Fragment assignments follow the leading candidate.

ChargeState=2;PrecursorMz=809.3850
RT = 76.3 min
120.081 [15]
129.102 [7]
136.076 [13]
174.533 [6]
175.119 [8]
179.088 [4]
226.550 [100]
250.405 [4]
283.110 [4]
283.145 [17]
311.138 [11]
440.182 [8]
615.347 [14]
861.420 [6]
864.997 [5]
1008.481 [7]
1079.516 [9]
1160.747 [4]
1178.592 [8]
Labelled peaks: 615.347 (y7) | 861.420 (y9 +MD) | 1008.481 (y10 +F) | 1079.516 (y11 +A) | 1178.592 (y12 +V) | 311.138 (b2 +FY) | 440.182 (b3 +E) | 129.102 (y1-H2O) | 283.145 (a2) | 120.081 (imm(F)) | 136.076 (imm(Y))
Putative IDs: {"FYEVAFMDPASAAAK": "90%"}
Elemental formula: C75H108N16O22S
Theoretical neutral mass: 1616.7545 Da
Intensity explained: 45%
Measured neutral mass: 1616.755 Da

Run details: Sample species: Fomitopsis pinicola. Digested with trypsin. The mass spectrometer was Orbitrap Exploris 480.